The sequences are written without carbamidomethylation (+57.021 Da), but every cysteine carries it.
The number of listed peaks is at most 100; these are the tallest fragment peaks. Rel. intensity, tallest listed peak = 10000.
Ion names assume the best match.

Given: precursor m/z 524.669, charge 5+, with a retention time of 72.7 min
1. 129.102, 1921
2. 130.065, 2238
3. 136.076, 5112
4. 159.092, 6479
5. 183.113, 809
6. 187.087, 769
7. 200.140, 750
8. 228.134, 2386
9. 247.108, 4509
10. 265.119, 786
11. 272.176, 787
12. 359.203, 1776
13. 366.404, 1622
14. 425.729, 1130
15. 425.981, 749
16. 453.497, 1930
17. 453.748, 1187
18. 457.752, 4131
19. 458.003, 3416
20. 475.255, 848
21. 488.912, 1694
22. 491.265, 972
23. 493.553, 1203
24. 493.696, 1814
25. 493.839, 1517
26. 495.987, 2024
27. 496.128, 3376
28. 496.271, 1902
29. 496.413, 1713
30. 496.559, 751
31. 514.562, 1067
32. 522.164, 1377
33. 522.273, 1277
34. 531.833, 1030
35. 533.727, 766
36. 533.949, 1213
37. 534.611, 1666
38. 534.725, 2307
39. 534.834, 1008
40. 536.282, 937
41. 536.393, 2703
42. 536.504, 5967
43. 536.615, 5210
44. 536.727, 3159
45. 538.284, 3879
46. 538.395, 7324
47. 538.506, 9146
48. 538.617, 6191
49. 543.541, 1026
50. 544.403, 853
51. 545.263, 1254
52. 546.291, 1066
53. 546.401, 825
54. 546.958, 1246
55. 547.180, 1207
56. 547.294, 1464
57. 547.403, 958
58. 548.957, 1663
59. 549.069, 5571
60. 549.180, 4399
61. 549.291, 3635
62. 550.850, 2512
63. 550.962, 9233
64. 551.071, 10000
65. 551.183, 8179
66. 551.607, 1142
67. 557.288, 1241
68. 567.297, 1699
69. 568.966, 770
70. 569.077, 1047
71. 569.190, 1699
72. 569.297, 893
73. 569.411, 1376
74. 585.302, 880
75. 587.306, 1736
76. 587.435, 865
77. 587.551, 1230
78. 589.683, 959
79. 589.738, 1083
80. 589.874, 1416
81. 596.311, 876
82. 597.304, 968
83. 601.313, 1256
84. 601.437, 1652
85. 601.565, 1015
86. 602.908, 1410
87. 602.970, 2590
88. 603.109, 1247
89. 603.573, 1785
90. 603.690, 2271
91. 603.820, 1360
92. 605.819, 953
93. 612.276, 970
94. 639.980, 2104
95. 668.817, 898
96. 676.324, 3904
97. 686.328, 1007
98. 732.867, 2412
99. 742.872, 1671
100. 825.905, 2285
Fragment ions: 596.311 (y10++), 676.324 (y11++), 732.867 (y12++), 488.912 (y12+++), 825.905 (y13++), 602.970 (y15+++), 228.134 (b2), 129.102 (y1-H2O), 587.306 (y10-H2O++), 200.140 (a2), 159.092 (immonium W)
Sequence: LNLGTWQGVWLCEHRNHAGSRK (very likely, 90%)
Calculated mass: 2618.3037 Da
Intensity explained: 12%
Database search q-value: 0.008
Precursor neutral mass: 2618.309 Da
Order taken from the database: L1-N2, L3-Q7, G8-V9, E13-K22

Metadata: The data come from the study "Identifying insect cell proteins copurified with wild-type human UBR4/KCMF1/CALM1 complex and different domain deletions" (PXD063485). Species: Trichoplusia ni. Sample conditions: strain: High Five cells; material: purified recombinant human UBR4/KCMF1/CALM1 complex with copurified insect proteins; extract: HisTrap affinity and size-exclusion purification. Digest: trypsin. How were the spectra acquired? On Orbitrap Exploris 480, using HCD.